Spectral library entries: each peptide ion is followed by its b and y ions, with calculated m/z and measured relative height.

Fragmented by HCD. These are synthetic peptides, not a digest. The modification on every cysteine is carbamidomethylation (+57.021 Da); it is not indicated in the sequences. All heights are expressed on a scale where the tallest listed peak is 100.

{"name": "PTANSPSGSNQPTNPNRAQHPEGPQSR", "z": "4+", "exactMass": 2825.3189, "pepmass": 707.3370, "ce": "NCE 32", "mass_to_charge": [199.108,384.188,385.693,471.220,544.284,595.963,673.326,737.369,770.379,780.695,786.043,794.390,815.053,844.914,876.747,893.441,957.470], "rel": [16,11,32,15,21,18,9,24,33,15,81,21,22,14,26,100,12], "assignment": ["b2+","b4+","y7++","b5+","y5+","y16+++","y6+","y13++","y7+","b23+++","y22+++","y14++","y23+++","y15++","y25+++","y16++","y17++"]}

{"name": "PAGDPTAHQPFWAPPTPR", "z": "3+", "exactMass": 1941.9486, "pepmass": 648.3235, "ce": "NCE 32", "mass_to_charge": [169.097,175.119,226.119,272.172,284.166,341.146,374.175,438.198,438.204,470.272,486.730,534.785,560.265,567.325,610.283,638.362,688.823,737.349,747.342,801.912,824.441,875.401,887.937,923.455,971.510,1068.562,1119.522,1196.621,1333.680,1376.638], "rel": [20,1,8,5,19,41,11,27,27,16,2,3,7,79,13,35,5,2,16,33,36,15,6,18,11,100,6,12,4,2], "assignment": ["b2+","y1+","b3+","y2+","y5++","b4+","b8++","b5+","b9++","y4+","b10++","y9++","b11++","y5+","b7+","y6+","b13++","b14++","b8+","y14++","y7+","b9+","y16++","y17++","y8+","y9+","b11+","y10+","y11+","b13+"]}

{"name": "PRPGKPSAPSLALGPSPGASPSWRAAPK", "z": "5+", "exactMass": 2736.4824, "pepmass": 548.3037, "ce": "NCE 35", "mass_to_charge": [147.113,244.166,254.161,315.203,396.230,408.230,408.888,456.756,470.249,488.272,500.272,535.791,536.330,544.814,564.301,580.325,580.333,609.336,612.828,636.875,656.344,665.385,704.870,728.420,733.381,757.428,791.452,796.432,815.452,912.505,913.500,999.537,1127.596], "rel": [27,46,30,4,4,4,42,18,4,8,14,13,5,25,28,82,82,5,100,23,26,46,8,8,9,6,7,6,5,32,16,14,8], "assignment": ["y1+","y2+","b2+","y3+","b8++","y7++","y12+++","y8++","y14+++","b10++","y9++","y10++","b5+","b11++","y11++","b19+++","b12++","b20+++","y12++","b13++","y13++","b14++","y14++","y6+","y15++","b16++","b8+","y25+++","y7+","y8+","b20++","y9+","y11+"]}

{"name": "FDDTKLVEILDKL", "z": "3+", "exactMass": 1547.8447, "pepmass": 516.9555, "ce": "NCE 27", "mass_to_charge": [132.102,244.658,260.197,263.103,301.200,304.140,360.682,365.721,375.224,378.130,410.216,415.255,471.797,474.737,479.177,488.308,531.279,535.845,586.368,601.392,607.272,643.882,701.395,709.382,720.356,730.435,819.425,829.503,942.587,948.467,1061.551,1070.682,1174.635,1289.662], "rel": [7,7,24,49,13,1,4,2,31,7,7,3,1,11,5,55,3,8,25,33,6,79,100,1,16,26,9,9,7,18,4,1,1,1], "assignment": ["y1+","y4++","y2+","b2+","y5++","b5++","b6++","y6++","y3+","b3+","b7++","y7++","y8++","b8++","b4+","y4+","b9++","y9++","y10++","y5+","b5+","y11++","y12++","b12++","b6+","y6+","b7+","y7+","y8+","b8+","b9+","y9+","b10+","b11+"]}

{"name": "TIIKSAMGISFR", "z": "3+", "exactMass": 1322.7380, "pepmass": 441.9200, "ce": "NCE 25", "mass_to_charge": [175.119,205.113,215.139,261.655,290.166,307.697,322.187,328.223,355.686,373.217,391.205,401.728,409.219,498.768,522.303,543.350,555.310,579.325,611.852,614.387,710.365,745.428,781.403,802.449,868.435,915.533,996.530], "rel": [7,4,34,4,1,1,10,2,2,1,1,1,100,34,15,1,94,75,7,14,10,3,9,22,59,1,3], "assignment": ["y1+","y3++","b2+","y4++","y5++","b6++","y2+","b3+","y6++","b7++","y7++","b8++","y3+","y9++","y4+","b5+","y10++","y5+","y11++","b6+","y6+","b7+","y7+","b8+","y8+","b9+","y9+"]}

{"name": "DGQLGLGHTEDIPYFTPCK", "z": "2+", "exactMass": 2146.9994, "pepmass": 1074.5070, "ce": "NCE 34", "mass_to_charge": [173.056,301.114,307.143,404.196,471.220,505.244,652.312,778.384,912.428,1008.474,1025.512,1123.501,1236.585], "rel": [2,11,28,100,4,22,5,9,27,9,5,25,29], "assignment": ["b2+","b3+","y2+","y3+","b5+","y4+","y5+","b8+","y7+","b10+","y8+","b11+","b12+"]}